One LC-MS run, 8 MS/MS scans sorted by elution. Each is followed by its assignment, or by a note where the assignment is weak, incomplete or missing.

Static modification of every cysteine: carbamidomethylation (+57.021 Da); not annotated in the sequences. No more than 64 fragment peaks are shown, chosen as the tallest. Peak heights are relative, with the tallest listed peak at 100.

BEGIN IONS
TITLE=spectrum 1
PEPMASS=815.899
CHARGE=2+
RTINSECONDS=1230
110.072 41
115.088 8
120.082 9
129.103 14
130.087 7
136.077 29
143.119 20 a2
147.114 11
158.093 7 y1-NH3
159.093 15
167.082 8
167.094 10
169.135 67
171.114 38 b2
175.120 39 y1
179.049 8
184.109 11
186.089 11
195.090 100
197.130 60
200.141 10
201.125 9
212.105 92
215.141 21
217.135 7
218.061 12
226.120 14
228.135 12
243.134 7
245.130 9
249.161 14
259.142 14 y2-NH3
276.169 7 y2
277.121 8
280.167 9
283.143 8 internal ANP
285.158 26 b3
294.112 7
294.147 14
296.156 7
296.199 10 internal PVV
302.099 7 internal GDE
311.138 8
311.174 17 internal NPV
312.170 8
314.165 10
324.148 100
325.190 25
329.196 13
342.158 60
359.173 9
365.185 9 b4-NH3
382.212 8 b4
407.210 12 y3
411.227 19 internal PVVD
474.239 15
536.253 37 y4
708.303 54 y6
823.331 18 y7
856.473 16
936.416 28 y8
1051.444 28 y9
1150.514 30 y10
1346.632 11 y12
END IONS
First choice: VANPVVDIDGDEMTR
Posterior probability: 99%
Modifications: none
Protein match: Isocitrate dehydrogenase [NADP] (CSKR_109519, A0A8T1MVY3)
Position in protein: 45-59

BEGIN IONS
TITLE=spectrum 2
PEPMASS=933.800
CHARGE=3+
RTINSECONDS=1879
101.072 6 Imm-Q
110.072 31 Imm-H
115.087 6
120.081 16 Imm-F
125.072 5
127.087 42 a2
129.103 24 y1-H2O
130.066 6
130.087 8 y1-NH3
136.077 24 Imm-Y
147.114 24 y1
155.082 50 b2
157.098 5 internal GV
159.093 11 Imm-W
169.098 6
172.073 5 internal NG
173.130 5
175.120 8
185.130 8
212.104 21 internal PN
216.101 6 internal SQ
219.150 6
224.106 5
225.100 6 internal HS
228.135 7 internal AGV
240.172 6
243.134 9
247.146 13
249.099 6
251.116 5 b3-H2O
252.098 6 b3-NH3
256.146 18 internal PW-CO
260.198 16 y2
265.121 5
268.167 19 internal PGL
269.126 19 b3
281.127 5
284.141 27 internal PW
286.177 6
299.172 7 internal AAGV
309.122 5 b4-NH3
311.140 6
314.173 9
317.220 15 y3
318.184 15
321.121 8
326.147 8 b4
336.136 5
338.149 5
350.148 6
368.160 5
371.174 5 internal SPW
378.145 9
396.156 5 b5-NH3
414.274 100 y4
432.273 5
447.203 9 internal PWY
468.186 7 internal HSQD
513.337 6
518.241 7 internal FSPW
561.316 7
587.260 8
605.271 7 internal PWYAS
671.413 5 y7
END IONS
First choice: GPNGSAAGVAAQHSQDFSPWYASVPGLK
Posterior probability: 90%
Modifications: none

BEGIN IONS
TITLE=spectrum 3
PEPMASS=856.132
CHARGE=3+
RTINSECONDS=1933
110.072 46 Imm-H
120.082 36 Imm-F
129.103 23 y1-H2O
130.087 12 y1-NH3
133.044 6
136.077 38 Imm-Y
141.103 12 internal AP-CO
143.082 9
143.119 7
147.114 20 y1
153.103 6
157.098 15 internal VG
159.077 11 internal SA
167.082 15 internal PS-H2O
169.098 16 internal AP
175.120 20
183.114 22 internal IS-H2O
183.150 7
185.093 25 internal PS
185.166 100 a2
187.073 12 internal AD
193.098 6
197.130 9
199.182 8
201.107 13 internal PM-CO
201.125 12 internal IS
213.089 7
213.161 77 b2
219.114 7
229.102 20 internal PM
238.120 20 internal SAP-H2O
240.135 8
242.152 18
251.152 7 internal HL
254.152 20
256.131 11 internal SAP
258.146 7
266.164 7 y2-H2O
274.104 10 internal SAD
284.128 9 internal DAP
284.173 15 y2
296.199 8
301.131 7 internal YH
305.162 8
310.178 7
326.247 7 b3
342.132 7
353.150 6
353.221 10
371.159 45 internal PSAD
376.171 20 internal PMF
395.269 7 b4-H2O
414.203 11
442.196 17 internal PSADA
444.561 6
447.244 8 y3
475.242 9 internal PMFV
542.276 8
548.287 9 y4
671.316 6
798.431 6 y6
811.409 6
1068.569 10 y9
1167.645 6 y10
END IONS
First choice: VIISAPSADAPMFVVGVNHLTYHK
Posterior probability: 90%
Modifications: none
Protein match: Glyceraldehyde-3-phosphate dehydrogenase (CSKR_101937, A0A8T1MGG4)
Position in protein: 119-142

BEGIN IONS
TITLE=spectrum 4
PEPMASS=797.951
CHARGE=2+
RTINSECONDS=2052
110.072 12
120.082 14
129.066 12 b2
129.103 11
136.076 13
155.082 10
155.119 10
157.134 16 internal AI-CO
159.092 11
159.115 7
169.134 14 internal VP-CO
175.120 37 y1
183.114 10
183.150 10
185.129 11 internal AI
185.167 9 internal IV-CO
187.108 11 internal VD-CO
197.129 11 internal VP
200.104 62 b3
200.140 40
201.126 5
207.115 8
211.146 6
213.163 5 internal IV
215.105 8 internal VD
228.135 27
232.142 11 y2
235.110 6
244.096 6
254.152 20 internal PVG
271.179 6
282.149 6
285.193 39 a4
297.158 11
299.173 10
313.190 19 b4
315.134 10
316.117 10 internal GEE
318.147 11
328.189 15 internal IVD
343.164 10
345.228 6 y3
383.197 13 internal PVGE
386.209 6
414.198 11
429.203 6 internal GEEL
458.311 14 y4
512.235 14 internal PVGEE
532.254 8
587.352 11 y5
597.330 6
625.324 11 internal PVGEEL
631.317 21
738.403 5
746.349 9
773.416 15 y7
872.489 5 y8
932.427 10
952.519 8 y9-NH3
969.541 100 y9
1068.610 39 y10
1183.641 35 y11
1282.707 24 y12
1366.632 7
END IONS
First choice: AGAIVDVPVGEELLGR
Posterior probability: 99%
Modifications: none

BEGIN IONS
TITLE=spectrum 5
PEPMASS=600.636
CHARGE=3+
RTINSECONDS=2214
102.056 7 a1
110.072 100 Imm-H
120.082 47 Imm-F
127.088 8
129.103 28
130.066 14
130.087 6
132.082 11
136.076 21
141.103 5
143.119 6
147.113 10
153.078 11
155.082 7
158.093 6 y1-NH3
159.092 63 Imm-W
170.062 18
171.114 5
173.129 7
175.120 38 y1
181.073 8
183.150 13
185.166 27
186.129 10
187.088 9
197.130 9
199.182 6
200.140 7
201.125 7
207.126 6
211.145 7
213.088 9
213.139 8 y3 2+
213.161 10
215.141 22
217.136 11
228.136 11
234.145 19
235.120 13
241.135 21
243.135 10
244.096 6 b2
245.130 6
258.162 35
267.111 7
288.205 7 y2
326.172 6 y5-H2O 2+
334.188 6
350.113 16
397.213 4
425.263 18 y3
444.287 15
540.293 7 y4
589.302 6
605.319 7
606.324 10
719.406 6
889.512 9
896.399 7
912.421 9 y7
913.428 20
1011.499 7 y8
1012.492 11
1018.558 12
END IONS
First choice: ENFLVWVNEEDHIR
Posterior probability: 75%

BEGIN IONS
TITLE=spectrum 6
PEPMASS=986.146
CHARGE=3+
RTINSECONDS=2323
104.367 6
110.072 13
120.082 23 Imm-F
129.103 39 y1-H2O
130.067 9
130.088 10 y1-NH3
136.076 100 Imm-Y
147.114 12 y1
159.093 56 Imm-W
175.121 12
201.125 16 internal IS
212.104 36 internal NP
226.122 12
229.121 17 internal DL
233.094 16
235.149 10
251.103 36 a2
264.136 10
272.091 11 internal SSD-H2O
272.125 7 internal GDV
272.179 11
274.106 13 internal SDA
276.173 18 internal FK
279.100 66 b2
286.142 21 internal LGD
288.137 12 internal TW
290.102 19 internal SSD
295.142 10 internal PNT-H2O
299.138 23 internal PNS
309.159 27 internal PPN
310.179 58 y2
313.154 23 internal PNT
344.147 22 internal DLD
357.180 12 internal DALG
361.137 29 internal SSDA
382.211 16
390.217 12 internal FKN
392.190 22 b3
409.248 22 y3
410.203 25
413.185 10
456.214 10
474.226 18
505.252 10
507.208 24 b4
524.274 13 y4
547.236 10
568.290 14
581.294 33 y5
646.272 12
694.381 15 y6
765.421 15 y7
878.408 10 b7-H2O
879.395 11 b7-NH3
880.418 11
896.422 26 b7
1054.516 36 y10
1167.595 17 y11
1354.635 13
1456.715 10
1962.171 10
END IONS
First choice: YDLDFKNPNSPPNTWISSDALGDVYK
Posterior probability: 90%
Modifications: none
Protein match: Enolase (CSKR_100503, A0A8T1M165)
Position in protein: 256-281

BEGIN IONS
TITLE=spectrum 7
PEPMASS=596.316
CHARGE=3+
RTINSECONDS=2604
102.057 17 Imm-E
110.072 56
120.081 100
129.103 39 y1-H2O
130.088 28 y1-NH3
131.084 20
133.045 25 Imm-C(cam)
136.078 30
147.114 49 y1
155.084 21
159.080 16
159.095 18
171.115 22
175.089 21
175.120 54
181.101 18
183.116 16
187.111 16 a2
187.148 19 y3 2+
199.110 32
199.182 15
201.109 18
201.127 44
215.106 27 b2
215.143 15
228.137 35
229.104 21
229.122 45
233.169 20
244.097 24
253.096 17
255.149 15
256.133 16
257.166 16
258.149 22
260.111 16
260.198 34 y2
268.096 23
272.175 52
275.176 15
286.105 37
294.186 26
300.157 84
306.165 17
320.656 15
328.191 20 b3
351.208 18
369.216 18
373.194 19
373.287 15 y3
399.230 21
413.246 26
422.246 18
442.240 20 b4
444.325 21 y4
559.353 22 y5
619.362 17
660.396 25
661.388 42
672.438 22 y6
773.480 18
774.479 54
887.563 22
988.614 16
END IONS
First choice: VDLNECGPMVLDALIK
Posterior probability: 98%
Modifications: only the fixed ones
Protein match: Succinate dehydrogenase [ubiquinone] iron-sulfur subunit, mitochondrial (CSKR_107967, A0A8T1LZC8)
Position in protein: 53-68

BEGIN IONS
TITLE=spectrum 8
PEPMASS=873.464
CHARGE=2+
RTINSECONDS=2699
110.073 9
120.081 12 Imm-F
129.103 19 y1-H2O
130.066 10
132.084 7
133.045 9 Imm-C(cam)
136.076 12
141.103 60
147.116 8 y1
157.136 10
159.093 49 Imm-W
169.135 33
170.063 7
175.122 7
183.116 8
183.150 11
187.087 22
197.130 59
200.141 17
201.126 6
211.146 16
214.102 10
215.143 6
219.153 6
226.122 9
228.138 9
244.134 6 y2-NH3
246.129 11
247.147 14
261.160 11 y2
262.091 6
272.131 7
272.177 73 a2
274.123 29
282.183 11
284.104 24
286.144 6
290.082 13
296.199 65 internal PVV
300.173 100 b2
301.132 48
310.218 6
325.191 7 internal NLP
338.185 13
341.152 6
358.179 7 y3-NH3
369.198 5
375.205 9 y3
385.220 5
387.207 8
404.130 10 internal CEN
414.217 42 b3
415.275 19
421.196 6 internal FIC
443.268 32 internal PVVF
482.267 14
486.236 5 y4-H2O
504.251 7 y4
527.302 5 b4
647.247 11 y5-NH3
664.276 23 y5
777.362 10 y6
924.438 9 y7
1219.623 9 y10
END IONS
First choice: LWNLPVVFICENNK
Posterior probability: 99%
Modifications: only the fixed ones

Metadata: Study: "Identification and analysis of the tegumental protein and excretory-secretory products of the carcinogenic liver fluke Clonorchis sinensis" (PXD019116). The study covers Rattus norvegicus and Clonorchis sinensis. Proteome characterisation of adult Clonorchis sinensis liver flukes, a carcinogenic parasite, to find excretory-secretory products, tegument proteins and outer surface proteins. Three fractions were each analysed once: 6-h culture supernatant, sequentially extracted tegument, and surface-biotinylated proteins purified by streptavidin. Sample conditions: time: adult stage. The proteins were cleaved with trypsin. Note that the instrument was LTQ Orbitrap Elite.